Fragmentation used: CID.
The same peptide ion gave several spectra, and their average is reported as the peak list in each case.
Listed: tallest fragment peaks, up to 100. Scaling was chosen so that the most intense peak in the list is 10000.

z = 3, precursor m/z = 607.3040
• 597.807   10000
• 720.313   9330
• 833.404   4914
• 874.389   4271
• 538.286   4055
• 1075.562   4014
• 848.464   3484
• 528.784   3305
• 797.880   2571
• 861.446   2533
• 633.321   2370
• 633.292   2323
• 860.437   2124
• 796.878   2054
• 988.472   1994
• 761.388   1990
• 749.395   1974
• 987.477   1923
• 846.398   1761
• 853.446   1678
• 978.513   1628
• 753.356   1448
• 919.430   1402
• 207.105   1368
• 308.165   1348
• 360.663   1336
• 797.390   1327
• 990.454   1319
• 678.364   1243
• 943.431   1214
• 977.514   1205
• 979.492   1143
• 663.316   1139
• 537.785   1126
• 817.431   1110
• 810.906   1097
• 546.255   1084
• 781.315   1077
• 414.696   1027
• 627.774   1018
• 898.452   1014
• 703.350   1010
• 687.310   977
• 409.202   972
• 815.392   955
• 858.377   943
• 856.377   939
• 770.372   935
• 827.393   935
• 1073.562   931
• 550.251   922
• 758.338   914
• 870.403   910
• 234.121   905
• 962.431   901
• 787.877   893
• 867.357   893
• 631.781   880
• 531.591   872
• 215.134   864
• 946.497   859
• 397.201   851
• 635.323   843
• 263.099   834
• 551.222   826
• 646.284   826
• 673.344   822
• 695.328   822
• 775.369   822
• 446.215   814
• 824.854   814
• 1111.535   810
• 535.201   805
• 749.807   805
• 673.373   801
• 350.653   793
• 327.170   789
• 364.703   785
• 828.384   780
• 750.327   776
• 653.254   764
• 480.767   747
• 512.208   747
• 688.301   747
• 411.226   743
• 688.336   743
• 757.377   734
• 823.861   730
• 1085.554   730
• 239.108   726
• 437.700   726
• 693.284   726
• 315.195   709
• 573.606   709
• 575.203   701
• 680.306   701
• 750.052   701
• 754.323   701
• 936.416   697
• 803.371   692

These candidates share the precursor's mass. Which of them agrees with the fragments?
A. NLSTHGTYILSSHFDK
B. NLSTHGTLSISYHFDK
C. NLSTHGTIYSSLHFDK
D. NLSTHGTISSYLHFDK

Selected: A, NLSTHGTYILSSHFDK. Tally of matched b and y ions: 12 for A, 6 for B, 8 for C and 5 for D.

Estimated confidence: 0.99
Labelled peaks:
ion	m/z
y3	409.202
y4	546.255
y5	633.292
y6	720.313
y6²⁺	360.663
y7	833.404
y8	946.497
y13²⁺	753.356
y14²⁺	796.878
y14³⁺	531.591
b8	874.389
b8²⁺	437.700
b9	987.477
y7-H2O	815.392
y14-H2O²⁺	787.877
b8-H2O	856.377
b15-H2O²⁺	828.384
a8	846.398
y14²⁺ iso1	797.390
b9 iso1	988.472